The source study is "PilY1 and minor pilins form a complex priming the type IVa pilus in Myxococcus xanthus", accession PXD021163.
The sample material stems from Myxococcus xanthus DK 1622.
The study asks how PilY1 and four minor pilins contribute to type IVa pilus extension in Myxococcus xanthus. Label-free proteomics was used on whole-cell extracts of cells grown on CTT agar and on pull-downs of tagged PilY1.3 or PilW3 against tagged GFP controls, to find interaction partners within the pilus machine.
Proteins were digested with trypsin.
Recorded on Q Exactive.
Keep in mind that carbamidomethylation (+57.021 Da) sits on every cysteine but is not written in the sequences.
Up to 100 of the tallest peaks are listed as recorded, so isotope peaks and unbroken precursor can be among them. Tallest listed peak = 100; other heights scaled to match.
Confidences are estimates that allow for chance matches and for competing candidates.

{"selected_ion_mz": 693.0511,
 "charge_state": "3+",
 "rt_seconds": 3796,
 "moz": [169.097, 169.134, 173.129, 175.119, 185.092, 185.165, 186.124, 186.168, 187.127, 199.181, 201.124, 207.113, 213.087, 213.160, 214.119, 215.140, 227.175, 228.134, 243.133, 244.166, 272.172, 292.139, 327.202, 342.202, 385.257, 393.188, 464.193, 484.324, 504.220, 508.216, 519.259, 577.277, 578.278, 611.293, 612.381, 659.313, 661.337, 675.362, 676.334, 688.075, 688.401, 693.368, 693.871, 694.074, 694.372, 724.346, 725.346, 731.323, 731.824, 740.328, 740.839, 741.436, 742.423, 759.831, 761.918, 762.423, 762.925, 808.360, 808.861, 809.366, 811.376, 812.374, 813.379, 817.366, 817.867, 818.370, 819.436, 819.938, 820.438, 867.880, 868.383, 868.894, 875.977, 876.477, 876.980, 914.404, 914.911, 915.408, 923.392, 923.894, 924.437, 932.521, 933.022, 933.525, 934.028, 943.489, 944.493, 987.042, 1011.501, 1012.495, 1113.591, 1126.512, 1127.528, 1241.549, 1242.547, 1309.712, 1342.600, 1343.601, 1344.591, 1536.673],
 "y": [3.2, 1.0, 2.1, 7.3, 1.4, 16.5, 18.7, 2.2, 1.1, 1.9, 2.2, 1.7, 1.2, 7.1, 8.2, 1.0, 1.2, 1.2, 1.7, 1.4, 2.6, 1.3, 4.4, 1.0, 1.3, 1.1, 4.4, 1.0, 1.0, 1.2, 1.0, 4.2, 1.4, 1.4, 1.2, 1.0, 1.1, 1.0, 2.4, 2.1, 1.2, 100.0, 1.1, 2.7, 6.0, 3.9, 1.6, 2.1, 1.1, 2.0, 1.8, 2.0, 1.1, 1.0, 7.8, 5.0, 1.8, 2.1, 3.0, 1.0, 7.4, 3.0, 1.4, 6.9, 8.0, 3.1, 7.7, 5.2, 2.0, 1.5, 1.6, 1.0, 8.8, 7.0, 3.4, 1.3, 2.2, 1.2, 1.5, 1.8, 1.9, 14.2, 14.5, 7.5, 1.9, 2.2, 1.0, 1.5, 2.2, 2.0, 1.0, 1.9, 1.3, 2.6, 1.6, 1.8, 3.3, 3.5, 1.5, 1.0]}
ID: NVLLDGRPVAVSDEQVLPR - high
Share of listed intensity explained: 34%; Bonds covered: 12 of 18; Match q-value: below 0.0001
Fragment ions: y1 175.12, y2 272.17, y3 385.26, y4 484.32, y5 612.38, y8 943.49, y10 1113.59, y12 1309.71, y14²⁺ 761.92, y15²⁺ 819.44, y16²⁺ 875.98, y17²⁺ 932.52, b2 214.12, b3 327.20, a2 186.12, a2 13C 187.13, y14²⁺ 13C 762.42, y14²⁺ 13C2 762.93, y15²⁺ 13C 819.94, y15²⁺ 13C2 820.44, y16²⁺ 13C 876.48, y16²⁺ 13C2 876.98, y17²⁺ 13C 933.02, y17²⁺ 13C2 933.53, y17²⁺ 13C3 934.03, y8 13C 944.49
Likely also present: VLETPGHTDDSLSFLCER, 3+, precursor 692.66. Ions: b2 213.16, b3 342.20, y3 464.19, y4 577.28, y5 724.35, y6 811.38, y8 1011.50, y10 1241.55, y11 1342.60, y13 1536.67